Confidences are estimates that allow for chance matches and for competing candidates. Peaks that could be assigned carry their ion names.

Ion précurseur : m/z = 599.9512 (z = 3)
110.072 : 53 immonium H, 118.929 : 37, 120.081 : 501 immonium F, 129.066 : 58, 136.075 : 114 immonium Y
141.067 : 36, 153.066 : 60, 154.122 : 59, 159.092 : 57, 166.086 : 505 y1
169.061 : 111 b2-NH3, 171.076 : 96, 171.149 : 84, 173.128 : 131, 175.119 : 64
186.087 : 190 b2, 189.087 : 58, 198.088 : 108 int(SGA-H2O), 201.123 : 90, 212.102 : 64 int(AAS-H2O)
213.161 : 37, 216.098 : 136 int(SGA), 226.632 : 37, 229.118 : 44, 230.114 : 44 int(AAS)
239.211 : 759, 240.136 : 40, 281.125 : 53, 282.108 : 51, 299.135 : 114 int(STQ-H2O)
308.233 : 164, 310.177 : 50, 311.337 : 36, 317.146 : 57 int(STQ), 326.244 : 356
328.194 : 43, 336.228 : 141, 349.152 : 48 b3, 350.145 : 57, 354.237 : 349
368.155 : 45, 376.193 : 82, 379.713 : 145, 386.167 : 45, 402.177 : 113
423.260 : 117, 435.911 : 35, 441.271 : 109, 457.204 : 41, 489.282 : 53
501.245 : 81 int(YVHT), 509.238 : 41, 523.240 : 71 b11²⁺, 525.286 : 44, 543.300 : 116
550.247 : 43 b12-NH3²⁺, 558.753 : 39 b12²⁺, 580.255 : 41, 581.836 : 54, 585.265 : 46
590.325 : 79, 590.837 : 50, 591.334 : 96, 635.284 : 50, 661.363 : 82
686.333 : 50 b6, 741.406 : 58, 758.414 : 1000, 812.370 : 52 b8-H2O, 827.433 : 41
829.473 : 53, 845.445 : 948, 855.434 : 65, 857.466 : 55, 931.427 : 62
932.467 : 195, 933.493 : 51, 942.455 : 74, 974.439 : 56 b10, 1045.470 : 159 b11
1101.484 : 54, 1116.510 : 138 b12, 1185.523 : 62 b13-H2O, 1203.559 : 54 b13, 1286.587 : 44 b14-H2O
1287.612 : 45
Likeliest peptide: GQYVHTGSSGAASTQSLF (prob. 90%)
Chemical formula: C77H116N22O28
Theoretical neutral mass: 1796.8329 Da
Mass error: -0.7 ppm
Share of listed intensity explained: 29%
Bonds covered: 8 of 17
From protein: Fructose-bisphosphate aldolase B (ALDOB, P05062)
Residues: 341-358
Taxon: Homo sapiens
Observed mass: 1796.832 Da
Cleavage: one end was not made by the enzyme
Order not shown by the fragments: G1-Q2, V4-T6, G7-G10, T14-L17

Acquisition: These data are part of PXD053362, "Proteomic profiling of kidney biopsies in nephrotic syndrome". The sample comes from Homo sapiens. Sample conditions: material: laser-microdissected kidney biopsy tissue (FFPE); clinical group: idiopathic nephrotic syndrome. The digesting enzyme was trypsin. Spectra from Orbitrap Exploris 480, fragmentation method HCD.